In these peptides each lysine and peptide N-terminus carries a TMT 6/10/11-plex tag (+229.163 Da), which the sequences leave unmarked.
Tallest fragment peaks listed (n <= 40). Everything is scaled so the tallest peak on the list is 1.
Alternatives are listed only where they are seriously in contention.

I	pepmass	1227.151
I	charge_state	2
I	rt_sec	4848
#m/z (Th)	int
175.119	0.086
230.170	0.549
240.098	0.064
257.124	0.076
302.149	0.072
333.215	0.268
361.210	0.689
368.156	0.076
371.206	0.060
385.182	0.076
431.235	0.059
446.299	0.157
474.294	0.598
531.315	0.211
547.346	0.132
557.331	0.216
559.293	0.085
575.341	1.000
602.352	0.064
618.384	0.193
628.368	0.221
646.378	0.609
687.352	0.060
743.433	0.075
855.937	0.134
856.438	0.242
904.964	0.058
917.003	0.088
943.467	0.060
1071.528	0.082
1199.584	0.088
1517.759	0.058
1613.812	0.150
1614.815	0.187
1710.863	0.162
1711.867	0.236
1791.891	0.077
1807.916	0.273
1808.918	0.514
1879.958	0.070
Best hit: MLTAPPPGFLQQQQQQQQR
Assignment confidence: confident
Modifications: only the fixed ones | Monoisotopic mass: 2452.2848 Da | Explained intensity: 90% | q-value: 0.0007 | From protein: PDZ and LIM domain protein Zasp (Zasp52, A1ZA47) | Taxon: Drosophila melanogaster | Measured neutral mass: 2452.287 Da | Residues whose order the peaks leave open: P7-L10
Peaks accounted for:
y1	175.12
y3	431.24
y4	559.29
y5	687.35
y7	943.47
y8	1071.53
y9	1199.58
y13	1613.81
y14	1710.86
y14²⁺	855.94
y15	1807.92
b1	361.21
b2	474.29
b3	575.34
b4	646.38
b5	743.43
b3-H2O	557.33
b4-H2O	628.37
a1	333.22
a2	446.30
a3	547.35
a4	618.38
QQ internal	257.12
PGF internal	302.15
QQQ internal	385.18
cleaved tag	230.17
y14²⁺ M+1	856.44
y13 M+1	1614.82
y14 M+1	1711.87
y15 M+1	1808.92

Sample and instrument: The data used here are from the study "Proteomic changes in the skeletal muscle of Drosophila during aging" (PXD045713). The sample analysed here came from Drosophila melanogaster. Sample conditions: run type: fraction series; strain: w1118; material: thorax (skeletal muscle), male; mixed conditions: age 1 week and 8 weeks; fraction: 7. Protein cleavage by trypsin. Instrument and fragmentation method: Orbitrap Fusion, HCD.